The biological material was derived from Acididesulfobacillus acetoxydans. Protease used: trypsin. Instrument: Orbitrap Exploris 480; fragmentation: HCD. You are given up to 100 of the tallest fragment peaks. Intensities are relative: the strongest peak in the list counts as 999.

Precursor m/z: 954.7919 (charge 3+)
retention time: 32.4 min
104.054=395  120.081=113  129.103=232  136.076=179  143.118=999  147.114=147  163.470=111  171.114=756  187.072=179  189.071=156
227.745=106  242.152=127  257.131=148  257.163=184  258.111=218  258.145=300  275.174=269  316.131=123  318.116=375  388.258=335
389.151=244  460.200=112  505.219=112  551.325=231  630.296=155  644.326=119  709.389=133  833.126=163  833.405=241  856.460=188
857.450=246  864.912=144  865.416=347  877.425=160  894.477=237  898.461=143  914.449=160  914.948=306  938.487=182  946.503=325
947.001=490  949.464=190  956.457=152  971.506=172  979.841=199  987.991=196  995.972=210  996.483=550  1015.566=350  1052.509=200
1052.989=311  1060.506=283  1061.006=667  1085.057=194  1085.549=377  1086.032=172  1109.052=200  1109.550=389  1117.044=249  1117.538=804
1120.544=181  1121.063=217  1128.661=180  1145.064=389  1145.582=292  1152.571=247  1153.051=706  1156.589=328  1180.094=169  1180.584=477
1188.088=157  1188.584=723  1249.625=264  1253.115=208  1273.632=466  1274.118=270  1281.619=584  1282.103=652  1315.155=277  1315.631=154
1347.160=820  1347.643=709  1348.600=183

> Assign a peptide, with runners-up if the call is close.
1. AVMGEAALEYVRPNM(ox)GGEDFSAYLQK (prob. 0.99)

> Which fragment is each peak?
104.054: imm M, 120.081: imm F, 129.103: y1-H2O, 136.076: imm Y, 143.118: a2, 147.114: y1, 171.114: b2, 257.163: y2-H2O, 258.111: int(GEA), 258.145: y2-NH3, 275.174: y2, 318.116: int(MGE), 388.258: y3, 389.151: int(MGEA), 551.325: y4, 630.296: b7, 709.389: y6, 856.460: y7, 864.912: y15++, 914.449: y16++, 914.948: y16++ M+1, 971.506: y8, 995.972: y17++, 1060.506: y18++, 1061.006: y18++ M+1, 1117.044: y19++, 1152.571: y20++, 1188.088: y21++, 1273.632: b12-NH3

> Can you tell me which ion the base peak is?
That's a2 at m/z 143.118, in other words the first 2 residues (AV), charge 1+, minus CO.

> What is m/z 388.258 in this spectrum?
m/z 388.258 corresponds to y3, i.e. the last 3 residues (LQK), charge 1+.